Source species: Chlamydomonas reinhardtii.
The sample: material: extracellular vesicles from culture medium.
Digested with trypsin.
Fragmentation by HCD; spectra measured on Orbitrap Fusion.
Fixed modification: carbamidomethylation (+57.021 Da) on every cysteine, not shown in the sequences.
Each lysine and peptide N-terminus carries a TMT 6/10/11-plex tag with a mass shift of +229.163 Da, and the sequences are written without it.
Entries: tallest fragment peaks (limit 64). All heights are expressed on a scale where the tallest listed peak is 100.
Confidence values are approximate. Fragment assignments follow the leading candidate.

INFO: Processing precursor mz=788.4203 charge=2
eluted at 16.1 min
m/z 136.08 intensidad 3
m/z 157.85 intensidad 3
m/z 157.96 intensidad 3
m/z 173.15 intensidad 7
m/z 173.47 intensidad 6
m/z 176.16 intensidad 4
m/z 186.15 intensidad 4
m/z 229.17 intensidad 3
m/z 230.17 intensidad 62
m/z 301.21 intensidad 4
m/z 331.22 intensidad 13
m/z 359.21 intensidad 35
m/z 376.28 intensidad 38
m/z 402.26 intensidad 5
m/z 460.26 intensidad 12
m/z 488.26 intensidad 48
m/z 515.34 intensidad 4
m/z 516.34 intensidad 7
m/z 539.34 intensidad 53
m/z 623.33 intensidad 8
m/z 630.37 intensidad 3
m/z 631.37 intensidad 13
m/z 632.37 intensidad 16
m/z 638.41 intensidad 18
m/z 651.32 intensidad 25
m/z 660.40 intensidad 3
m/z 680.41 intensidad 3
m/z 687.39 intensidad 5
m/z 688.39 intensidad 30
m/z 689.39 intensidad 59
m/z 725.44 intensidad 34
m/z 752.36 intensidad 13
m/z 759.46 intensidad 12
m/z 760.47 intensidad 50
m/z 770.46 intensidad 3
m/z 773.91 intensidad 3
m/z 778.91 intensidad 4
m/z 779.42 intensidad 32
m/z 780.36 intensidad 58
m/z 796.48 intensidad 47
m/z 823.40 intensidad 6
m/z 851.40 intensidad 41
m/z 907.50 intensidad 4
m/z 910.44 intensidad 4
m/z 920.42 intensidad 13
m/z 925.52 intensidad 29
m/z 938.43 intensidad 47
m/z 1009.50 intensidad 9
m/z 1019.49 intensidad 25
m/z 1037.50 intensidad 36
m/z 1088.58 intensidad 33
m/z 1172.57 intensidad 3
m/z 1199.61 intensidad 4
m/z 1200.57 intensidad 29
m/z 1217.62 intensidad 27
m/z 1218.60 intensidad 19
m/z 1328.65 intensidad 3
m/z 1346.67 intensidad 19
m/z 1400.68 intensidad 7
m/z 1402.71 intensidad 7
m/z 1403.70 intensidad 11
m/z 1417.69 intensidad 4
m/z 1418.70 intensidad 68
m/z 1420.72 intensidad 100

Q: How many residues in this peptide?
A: 9 amino acid residues.

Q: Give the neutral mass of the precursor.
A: Applying (m/z − 1.00728) × 2 yields 1574.826 Da.

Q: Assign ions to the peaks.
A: intact tag at 230.17; b4 at 780.36; y2 at 539.34; b2 at 488.26; b6 at 938.43; y5 at 796.48; b5 at 851.40; y1 at 376.28; b7 at 1037.50; b1 at 359.21; y4 at 725.44; y7 at 1088.58; prec-H2O++ at 779.42; y6 at 925.52; b8 at 1200.57; y8 at 1217.62; b3 at 651.32; b7-H2O at 1019.49; y3 at 638.41; a4 at 752.36; b6-H2O at 920.42; a1 at 331.22; a2 at 460.26; a7 at 1009.50; a3 at 623.33; a5 at 823.40; y6-H2O at 907.50; a6 at 910.44; y8-H2O at 1199.61; a8 at 1172.57; imm. Y at 136.08

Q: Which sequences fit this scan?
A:
1. EEYEASVYK (very high, 99%)

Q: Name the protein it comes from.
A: Calcium-transporting ATPase (CHLRE_12g505350v5, A0A2K3D2Z5), residues 464 to 472.